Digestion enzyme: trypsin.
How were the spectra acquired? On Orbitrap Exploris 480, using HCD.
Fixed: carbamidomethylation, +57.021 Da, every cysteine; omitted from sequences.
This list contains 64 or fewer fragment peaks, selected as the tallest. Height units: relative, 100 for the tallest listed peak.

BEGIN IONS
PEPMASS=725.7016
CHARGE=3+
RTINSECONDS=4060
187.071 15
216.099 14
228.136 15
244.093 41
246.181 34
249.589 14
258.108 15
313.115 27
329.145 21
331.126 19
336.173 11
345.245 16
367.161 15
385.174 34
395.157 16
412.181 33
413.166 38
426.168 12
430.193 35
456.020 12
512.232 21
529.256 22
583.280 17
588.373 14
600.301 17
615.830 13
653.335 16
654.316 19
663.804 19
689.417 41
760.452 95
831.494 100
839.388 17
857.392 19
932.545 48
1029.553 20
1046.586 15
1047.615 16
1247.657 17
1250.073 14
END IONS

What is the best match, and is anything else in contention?
QDSVVAAADASNNTAATTAAVVK - 0.99

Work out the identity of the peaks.
| m/z | ion |
|---|---|
| 187.071 | internal AD |
| 216.099 | a2 |
| 244.093 | b2 |
| 246.181 | y2 |
| 258.108 | internal AAD |
| 313.115 | b3-H2O |
| 329.145 | internal AAAD |
| 331.126 | b3 |
| 345.245 | y3 |
| 412.181 | b4-H2O |
| 413.166 | b4-NH3 |
| 430.193 | b4 |
| 512.232 | b5-NH3 |
| 529.256 | b5 |
| 583.280 | b6-NH3 |
| 588.373 | y6 |
| 600.301 | b6 |
| 615.830 | y13-NH3++ |
| 653.335 | b7-H2O |
| 654.316 | b7-NH3 |
| 689.417 | y7 |
| 760.452 | y8 |
| 831.494 | y9 |
| 839.388 | b9-H2O |
| 857.392 | b9 |
| 932.545 | y10 |
| 1029.553 | y11-NH3 |
| 1046.586 | y11 |
| 1247.657 | y13 |

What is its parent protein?
Uncharacterized protein (BV898_01301, A0A1W0XB17, Hypsibius exemplaris), residues 23 to 45.

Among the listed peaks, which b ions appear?
b2, b3, b4, b5, b6 and b9.